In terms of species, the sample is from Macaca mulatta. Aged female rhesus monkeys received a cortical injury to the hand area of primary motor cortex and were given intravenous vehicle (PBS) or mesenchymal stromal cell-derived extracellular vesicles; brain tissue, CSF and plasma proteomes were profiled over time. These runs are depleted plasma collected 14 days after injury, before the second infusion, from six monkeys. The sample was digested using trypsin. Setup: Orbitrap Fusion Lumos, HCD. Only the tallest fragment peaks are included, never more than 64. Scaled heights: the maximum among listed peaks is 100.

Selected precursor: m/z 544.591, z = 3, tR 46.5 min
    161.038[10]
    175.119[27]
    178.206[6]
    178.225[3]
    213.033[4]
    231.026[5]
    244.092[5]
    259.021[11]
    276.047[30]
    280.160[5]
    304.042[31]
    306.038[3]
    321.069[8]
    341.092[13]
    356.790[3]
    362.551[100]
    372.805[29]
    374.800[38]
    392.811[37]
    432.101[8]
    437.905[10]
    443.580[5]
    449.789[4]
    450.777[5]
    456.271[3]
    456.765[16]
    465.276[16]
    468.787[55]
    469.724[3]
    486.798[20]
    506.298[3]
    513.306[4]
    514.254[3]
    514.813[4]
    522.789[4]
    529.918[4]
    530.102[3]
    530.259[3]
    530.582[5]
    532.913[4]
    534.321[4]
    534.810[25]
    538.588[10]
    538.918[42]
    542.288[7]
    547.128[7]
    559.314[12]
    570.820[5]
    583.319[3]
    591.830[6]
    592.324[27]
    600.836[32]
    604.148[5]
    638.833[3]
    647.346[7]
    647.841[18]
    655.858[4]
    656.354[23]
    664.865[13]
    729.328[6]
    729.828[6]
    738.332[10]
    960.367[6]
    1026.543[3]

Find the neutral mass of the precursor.
With 1.00728 as the proton mass, (m/z − 1.00728) × 3 = 1630.751 Da.

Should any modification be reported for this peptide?
Yes, the peptide carries carbamidomethylation on C1, carbamidomethylation on C2 and ammonia loss on Q3.

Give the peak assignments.
* 175.119 = y(1)
* 280.160 = y(4)^2
* 321.069 = b(2)
* 432.101 = b(3)
* 437.905 = y(11)^3
* 456.271 = y(7)-18^2
* 456.765 = y(7)-17^2
* 465.276 = y(7)^2
* 506.298 = y(8)-17^2
* 514.813 = y(8)^2
* 530.102 = b(4)-17
* 534.321 = y(9)-18^2
* 534.810 = y(9)-17^2
* 538.588 = prec-18^3
* 538.918 = prec-17^3
* 542.288 = y(4)-17
* 547.128 = b(4)
* 559.314 = y(4)
* 591.830 = y(10)-18^2
* 592.324 = y(10)-17^2
* 600.836 = y(10)^2
* 604.148 = b(5)
* 647.346 = y(11)-18^2
* 647.841 = y(11)-17^2
* 656.354 = y(11)^2
* 729.328 = b(12)^2
* 729.828 = b(12)^2 M+1
* 960.367 = b(8)

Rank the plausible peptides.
{"C[Carbamidomethyl]C[Carbamidomethyl]Q[Ammonia-loss]DGVTRLPMRR": "85%"}